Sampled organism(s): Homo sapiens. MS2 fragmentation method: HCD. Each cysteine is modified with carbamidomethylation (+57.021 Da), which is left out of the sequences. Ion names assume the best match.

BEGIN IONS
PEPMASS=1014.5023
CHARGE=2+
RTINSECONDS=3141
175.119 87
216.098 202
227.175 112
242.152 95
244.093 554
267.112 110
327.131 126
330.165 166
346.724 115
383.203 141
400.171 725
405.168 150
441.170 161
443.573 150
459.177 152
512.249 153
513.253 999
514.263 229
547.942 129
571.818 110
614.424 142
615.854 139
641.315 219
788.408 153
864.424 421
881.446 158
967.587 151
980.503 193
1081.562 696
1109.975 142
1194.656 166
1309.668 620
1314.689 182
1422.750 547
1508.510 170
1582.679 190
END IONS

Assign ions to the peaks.
383.203: y3; 512.249: y4; 881.446: y7; 980.503: y8; 1081.562: y9; 1194.656: y10; 1309.668: y11; 1422.750: y12; 244.093: b2; 459.177: b4; 864.424: y7-NH3; 441.170: b4-H2O; 216.098: a2; 330.165: int DLT

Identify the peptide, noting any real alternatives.
NENTFLDLTVQQIEHLN - 0.99

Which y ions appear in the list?
y3, y4, y7, y8, y9, y10, y11 and y12.

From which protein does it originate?
UTP--glucose-1-phosphate uridylyltransferase (UGP2, Q16851), residues 134 to 150.

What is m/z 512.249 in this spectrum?
At m/z 512.249: y4, corresponding to the last 4 residues (EHLN), charge 1+.

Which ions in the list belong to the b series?
b2 and b4.